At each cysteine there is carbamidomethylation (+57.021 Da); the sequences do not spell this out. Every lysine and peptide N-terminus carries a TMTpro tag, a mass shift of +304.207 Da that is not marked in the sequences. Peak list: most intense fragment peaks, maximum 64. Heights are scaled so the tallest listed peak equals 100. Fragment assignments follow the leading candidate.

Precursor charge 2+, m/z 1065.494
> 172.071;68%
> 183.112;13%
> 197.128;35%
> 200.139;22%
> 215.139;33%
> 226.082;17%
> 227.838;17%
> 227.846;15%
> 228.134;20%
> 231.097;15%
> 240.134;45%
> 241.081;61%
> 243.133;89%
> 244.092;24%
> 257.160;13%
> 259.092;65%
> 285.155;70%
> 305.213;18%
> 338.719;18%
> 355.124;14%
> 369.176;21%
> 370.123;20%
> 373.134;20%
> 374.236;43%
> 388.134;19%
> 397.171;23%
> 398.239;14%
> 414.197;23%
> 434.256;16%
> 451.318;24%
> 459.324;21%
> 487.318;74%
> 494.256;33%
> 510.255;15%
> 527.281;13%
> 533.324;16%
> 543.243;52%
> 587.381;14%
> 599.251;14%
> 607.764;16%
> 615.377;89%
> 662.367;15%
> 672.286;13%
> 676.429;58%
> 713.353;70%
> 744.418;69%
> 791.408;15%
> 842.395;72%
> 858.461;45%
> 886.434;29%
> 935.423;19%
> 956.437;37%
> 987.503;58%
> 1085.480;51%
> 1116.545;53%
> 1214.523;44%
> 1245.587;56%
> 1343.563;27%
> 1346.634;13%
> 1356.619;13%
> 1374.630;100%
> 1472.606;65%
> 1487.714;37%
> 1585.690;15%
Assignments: [(713.353, "b3 +S[Phospho]LQ"), (842.395, "b4 +E"), (956.437, "b5 +N"), (1085.480, "b6 +E"), (1214.523, "b7 +E"), (1343.563, "b8 +E"), (1472.606, "b9 +E"), (1585.690, "b10 +I"), (243.133, "y2-18"), (527.281, "y5-18"), (487.318, "b2-98"), (615.377, "b3-98"), (744.418, "b4-98"), (858.461, "b5-98"), (987.503, "b6-98"), (1116.545, "b7-98"), (1245.587, "b8-98"), (1374.630, "b9-98"), (1487.714, "b10-98"), (172.071, "internal-GN"), (200.139, "internal-NL-28"), (226.082, "internal-EN-18"), (228.134, "internal-NL"), (231.097, "internal-EE-28"), (241.081, "internal-EE-18"), (244.092, "internal-EN"), (259.092, "internal-EE"), (285.155, "internal-IGN"), (355.124, "internal-ENE-18"), (370.123, "internal-EEE-18"), (373.134, "internal-ENE"), (388.134, "internal-EEE"), (398.239, "internal-IGNL"), (414.197, "internal-EIGN"), (305.213, "tag ion")]
Peptide candidates:
  S[Phospho]LQENEEEEIGNLEL (near certain)
Theoretical neutral mass: 2128.9738 Da; Protein match: Nuclear autoantigenic sperm protein (NASP, P49321); Position in protein: 503-517; Protein's organism: Homo sapiens; Observed mass: 2128.973 Da

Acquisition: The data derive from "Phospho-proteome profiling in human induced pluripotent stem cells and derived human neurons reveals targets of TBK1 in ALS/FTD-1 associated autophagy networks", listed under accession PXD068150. Species: Homo sapiens. Sample conditions: method: TMTpro 18-plex, Orbitrap HCD MS2. The peptides result from digestion with trypsin. Fragmentation = HCD.